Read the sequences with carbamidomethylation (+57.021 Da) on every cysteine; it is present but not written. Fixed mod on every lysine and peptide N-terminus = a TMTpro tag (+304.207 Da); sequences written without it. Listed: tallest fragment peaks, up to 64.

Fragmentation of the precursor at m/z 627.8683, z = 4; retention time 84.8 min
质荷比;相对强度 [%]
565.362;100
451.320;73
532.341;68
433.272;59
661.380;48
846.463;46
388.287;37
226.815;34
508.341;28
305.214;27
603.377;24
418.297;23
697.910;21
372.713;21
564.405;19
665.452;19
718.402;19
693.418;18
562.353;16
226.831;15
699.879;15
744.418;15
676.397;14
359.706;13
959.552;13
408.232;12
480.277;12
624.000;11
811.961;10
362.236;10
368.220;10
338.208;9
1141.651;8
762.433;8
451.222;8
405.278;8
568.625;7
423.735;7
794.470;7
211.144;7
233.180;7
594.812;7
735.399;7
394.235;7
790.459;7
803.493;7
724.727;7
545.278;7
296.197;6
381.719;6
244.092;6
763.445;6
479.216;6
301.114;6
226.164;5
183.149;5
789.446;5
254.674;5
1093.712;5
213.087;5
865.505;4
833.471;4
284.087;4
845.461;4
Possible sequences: {"LGQDQLLSLAGGDTAVTIK": "strong"}
Molecular formula: C98[13C]14H192N24[15N]4O35
Calculated mass: 2507.4456 Da
Mass error: -0.6 ppm
Cleavages seen: 8 of 18
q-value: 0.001
Residues whose order the peaks leave open: G2-Q3, L7-V16
Peaks accounted for: y1 (451.320); b5 (846.463); tag ion (305.214); b3 (603.377); b1 (418.297); y2 (564.405); y3 (665.452); b4 (718.402); b6 (959.552); b8-H2O (1141.651); int. GQD (301.114); y1++ (226.164)

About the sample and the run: Cleaved with trypsin. Measurements were performed with Orbitrap Fusion Lumos as the instrument.